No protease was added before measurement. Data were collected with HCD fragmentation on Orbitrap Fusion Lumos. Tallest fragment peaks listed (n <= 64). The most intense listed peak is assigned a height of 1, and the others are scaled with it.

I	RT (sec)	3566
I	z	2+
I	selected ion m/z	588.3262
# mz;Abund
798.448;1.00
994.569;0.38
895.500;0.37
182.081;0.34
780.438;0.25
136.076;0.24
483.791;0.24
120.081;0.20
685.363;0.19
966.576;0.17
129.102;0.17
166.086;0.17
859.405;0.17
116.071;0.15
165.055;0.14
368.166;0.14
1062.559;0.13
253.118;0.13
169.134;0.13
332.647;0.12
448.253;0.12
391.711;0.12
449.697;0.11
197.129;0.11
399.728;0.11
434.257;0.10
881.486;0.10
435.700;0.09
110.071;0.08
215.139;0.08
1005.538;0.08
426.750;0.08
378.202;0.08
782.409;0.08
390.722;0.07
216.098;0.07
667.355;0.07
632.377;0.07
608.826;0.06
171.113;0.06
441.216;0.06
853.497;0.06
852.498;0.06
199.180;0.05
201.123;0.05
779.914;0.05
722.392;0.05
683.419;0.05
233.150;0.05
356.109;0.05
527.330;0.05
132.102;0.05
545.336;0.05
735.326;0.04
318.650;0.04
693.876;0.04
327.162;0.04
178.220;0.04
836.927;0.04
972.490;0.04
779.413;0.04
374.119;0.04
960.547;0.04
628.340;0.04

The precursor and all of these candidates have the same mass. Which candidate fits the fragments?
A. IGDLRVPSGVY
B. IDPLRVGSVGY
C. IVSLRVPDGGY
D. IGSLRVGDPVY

IGSLRVGDPVY, choice D. Series b and y, matched ions: 7 for A, 3 for B, 3 for C and 12 for D.

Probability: 99%
Matched peaks: 136.076 (imm. Y), 169.134 (internal PV-CO), 171.113 (b2), 182.081 (y1), 197.129 (internal PV), 201.123 (internal SL), 378.202 (y3), 390.722 (b8-H2O^2), 399.728 (b8^2), 448.253 (b9^2), 527.330 (b5), 683.419 (b7), 780.438 (b8-H2O), 798.448 (b8), 895.500 (b9), 966.576 (a10), 994.569 (b10), 1005.538 (y9), 1062.559 (y10)